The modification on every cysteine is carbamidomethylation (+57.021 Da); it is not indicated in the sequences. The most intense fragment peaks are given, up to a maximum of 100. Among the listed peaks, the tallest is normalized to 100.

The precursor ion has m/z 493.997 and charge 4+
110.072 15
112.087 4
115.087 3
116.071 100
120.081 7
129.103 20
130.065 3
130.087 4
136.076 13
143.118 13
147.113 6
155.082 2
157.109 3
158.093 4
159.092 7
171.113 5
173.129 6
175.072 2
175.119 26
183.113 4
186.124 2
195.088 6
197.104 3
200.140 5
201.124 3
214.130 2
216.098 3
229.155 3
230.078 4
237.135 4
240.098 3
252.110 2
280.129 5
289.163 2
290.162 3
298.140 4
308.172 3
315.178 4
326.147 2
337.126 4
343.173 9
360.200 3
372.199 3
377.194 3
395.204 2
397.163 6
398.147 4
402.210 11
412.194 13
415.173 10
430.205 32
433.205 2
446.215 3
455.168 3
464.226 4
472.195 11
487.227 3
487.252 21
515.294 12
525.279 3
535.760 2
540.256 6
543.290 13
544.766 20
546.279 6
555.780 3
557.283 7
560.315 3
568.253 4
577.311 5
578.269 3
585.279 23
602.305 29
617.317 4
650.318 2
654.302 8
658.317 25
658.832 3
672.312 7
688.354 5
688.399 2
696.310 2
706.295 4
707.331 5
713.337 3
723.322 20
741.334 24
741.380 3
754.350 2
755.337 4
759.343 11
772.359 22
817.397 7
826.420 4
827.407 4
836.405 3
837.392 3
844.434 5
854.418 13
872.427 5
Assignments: 175.119 y1+, 602.305 y5+, 487.252 y8++, 544.766 y9++, 214.130 b2+, 343.173 b3+, 430.205 b4+, 543.290 b5+, 658.317 b6+, 772.359 b7+, 157.109 y1-H2O+, 158.093 y1-NH3+, 585.279 y5-NH3+, 741.380 y6-NH3+, 535.760 y9-H2O++, 707.331 y12-NH3++, 197.104 b2-NH3+, 326.147 b3-NH3+, 412.194 b4-H2O+, 525.279 b5-H2O+, 754.350 b7-H2O+, 755.337 b7-NH3+, 315.178 a3+, 402.210 a4+, 515.294 a5+, 372.199 int SQR, 487.227 int DSQR, 112.087 imm. R-NH3, 159.092 imm. W
Peptide call: RGESLDNLDSQRPGSWR (prob. 0.99)
Calculated mass: 1971.9511 Da | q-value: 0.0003 | From protein: LIM domain only 7 (Lmo7, A0AAQ4VMW3) | Taxon: Mus musculus | Residues whose order the peaks leave open: R1-G2, S10-R12, P13-W16
Likely co-fragmented peptide: YNHGLSSLP, charge 2, m/z 494.25; its peaks: 116.071 y1+, 229.155 y2+, 415.173 b3+, 472.195 b4+, 672.312 b6+, 759.343 b7+, 872.427 b8+

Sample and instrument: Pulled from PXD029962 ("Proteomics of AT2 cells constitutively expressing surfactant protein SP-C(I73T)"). Derived from Mus musculus. The proteins were cleaved with trypsin. Precursors were fragmented using HCD; instrument: Q Exactive HF.